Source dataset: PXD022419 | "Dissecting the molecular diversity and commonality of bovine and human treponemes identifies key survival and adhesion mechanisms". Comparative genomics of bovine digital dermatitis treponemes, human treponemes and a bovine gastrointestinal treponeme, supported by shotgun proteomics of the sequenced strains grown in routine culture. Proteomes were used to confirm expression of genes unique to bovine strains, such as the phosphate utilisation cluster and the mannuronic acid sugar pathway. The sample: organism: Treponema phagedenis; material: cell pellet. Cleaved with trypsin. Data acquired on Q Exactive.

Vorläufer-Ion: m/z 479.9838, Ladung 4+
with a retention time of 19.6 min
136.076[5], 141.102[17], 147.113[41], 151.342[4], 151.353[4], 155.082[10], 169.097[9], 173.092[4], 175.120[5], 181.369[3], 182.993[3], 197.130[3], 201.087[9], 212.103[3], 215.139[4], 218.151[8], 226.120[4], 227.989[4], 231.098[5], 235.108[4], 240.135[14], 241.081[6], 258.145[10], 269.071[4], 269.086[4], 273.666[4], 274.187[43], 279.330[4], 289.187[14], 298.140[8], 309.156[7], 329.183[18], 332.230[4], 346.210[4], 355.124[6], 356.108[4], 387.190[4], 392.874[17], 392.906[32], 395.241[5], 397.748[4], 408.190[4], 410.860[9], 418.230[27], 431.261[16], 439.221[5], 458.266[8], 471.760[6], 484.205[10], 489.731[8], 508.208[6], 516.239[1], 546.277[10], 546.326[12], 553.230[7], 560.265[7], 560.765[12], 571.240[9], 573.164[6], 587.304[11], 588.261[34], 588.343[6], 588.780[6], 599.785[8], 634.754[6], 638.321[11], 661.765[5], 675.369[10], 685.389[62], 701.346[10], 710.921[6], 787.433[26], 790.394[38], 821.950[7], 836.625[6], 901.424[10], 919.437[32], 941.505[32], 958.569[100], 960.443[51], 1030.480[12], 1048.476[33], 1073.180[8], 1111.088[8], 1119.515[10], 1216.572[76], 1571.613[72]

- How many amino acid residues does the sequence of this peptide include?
  The peptide is 17 residues long.

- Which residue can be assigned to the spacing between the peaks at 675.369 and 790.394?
  The gap is 115.025, which matches aspartate (D), residue mass 115.027.

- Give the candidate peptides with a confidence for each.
  ISKEENPAEEDEKEAAK
Reliability: 0.99

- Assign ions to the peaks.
  147.11 y(1)+, 218.15 y(2)+, 273.67 y(5)++, 289.19 y(3)+, 298.14 internal PAE, 329.18 y(6)-H2O++, 387.19 y(7)-NH3++, 418.23 y(4)+, 458.27 b(4)+, 546.33 y(5)+, 560.27 y(10)++, 587.30 b(5)+, 599.79 y(11)-H2O++, 675.37 y(6)+, 701.35 b(6)+, 790.39 y(7)+, 901.42 y(8)-H2O+, 919.44 y(8)+, 1030.48 y(9)-H2O+, 1048.48 y(9)+, 1119.52 y(10)+, 1216.57 y(11)+

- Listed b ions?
  b4, b5 and b6.

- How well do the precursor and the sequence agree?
  The computed m/z is 479.9825; the error is therefore +2.6 ppm.

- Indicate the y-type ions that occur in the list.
  y1, y2, y3, y4, y5, y6, y7, y8, y9, y10 and y11.

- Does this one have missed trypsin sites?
  The number of missed sites is 2: after K3 and K13.